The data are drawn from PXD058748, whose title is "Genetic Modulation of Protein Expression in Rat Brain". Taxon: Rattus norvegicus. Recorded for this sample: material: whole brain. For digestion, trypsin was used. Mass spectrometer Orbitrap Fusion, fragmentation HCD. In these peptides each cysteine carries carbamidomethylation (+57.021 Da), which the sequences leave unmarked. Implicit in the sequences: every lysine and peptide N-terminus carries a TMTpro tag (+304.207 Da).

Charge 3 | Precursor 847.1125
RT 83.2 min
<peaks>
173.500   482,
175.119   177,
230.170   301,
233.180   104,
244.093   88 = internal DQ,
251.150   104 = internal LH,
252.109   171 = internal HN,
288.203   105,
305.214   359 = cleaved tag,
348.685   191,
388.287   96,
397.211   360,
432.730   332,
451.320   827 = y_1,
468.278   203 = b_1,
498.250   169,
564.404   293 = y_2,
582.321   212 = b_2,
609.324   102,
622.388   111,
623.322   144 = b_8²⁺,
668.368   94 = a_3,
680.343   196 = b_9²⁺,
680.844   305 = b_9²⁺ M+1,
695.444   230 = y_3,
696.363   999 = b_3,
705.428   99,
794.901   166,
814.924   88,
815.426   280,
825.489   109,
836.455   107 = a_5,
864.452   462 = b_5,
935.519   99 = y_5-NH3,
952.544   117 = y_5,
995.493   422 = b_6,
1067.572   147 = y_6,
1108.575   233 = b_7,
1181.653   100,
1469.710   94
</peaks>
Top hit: YNNPAMLHNIDQEMLK, probability 0.99
Mods: only the fixed ones
Elemental formula: C99[13C]14H181N25[15N]4O32S2
Calculated mass: 2538.3220 Da
Precursor error: -2.5 ppm
Bond coverage: 13 of 15
Protein: COP9 signalosome complex subunit 3 (Cops3, Q68FW9)
Order not shown by the fragments: P4-A5, Q12-E13